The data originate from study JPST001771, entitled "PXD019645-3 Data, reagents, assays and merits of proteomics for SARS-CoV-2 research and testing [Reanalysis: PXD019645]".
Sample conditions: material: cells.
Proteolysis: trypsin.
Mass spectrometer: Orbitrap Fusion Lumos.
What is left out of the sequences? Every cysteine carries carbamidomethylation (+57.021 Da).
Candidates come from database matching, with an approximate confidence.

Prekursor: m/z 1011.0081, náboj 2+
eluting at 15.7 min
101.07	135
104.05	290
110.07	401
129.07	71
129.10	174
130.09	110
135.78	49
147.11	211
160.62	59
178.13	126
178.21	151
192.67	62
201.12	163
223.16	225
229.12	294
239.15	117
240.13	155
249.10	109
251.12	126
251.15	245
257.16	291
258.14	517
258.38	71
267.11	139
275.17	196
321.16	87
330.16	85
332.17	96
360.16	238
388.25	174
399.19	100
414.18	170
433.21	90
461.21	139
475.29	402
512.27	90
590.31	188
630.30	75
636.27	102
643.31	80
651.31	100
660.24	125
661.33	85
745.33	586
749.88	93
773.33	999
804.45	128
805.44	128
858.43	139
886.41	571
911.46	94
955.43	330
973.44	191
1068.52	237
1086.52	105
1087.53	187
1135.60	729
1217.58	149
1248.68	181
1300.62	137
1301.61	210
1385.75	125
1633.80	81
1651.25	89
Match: LDMFEHISLMTLDSLQK
Certainty: 0.99
Modified residues: none
Matched intensity: 74%
Backbone bonds with an ion: 13 of 16
Order taken from the database: L1-D2, F4-E5, T11-L12
Peak labels: y1 (147.11); y2 (275.17); y3 (388.25); y4 (475.29); y5 (590.31); y7 (804.45); y10 (1135.60); y11 (1248.68); y12 (1385.75); b2 (229.12); b3 (360.16); b5 (636.27); b6 (773.33); b7 (886.41); b8 (973.44); b9 (1086.52); y1-18 (129.10); y1-17 (130.09); y2-18 (257.16); y2-17 (258.14); b8-18 (955.43); b9-18 (1068.52); a2 (201.12); a6 (745.33); internal-HI-28 (223.16); internal-EH-18 (249.10); internal-HI (251.15); internal-EH (267.11); internal-TLD (330.16); internal-FEH (414.18); internal-SLMT (433.21); Imm-Q (101.07); Imm-M (104.05); Imm-H (110.07)